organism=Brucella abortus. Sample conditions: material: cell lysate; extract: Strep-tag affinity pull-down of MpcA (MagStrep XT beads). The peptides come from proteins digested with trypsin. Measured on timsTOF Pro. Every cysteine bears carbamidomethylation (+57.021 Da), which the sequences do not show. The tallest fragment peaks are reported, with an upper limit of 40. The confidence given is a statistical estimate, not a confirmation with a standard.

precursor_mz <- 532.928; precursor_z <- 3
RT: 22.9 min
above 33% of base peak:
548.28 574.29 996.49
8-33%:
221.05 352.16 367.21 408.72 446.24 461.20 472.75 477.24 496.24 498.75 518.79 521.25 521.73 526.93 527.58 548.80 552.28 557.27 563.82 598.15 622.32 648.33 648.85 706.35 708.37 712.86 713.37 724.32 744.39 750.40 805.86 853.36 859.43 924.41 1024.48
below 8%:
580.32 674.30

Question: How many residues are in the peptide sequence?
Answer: The peptide is 15 residues long.

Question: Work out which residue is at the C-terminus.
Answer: Arginine, R.

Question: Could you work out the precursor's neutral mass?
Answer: The calculation (m/z − 1.00728) × 3 returns 1595.762 Da.

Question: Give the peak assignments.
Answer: 446.24 is y4 | 574.29 is y5 | 744.39 is y7 | 859.43 is y8 | 996.49 is y9 | 498.75 is y9++ | 548.28 is y10++ | 648.33 is y12++ | 712.86 is y13++ | 853.36 is b8 | 924.41 is b9 | 557.27 is y5-NH3 | 526.93 is parent-H2O+++ | 352.16 is internal VHD

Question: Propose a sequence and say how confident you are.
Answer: DGETVVHDAVQGDVR [high, 99%]